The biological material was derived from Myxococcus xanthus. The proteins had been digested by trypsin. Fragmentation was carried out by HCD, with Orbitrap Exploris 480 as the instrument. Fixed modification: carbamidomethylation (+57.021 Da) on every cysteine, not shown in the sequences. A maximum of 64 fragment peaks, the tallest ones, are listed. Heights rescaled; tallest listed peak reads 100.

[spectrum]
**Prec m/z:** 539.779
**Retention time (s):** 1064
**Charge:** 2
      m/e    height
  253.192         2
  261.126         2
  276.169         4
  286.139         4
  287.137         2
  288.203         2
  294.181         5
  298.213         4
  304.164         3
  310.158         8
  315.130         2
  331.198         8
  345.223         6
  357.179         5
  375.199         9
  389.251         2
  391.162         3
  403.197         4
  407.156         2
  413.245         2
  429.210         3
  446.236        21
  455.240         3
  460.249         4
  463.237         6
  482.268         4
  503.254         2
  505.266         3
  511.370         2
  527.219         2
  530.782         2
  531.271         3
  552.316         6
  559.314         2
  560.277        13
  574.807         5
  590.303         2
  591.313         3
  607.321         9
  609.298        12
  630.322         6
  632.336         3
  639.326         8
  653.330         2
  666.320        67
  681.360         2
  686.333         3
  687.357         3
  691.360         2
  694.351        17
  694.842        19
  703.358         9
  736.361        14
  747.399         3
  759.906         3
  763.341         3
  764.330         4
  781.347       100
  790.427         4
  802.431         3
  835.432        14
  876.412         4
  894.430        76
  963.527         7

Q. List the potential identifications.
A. ALLDGYAAER (confidence 0.99)

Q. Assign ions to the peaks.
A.
286.139: int LDG
287.137: y2-NH3
298.213: b3
304.164: y2
375.199: y3
407.156: int DGYA
429.210: y4-NH3
446.236: y4
531.271: p-NH3^2
609.298: y5
666.320: y6
763.341: y7-H2O
781.347: y7
894.430: y8
Likely interfering peptide: TLQEGQKVEFEVGR (3+), giving y4 460.249, y5 607.321, y6 736.361, y7 835.432, y8 963.527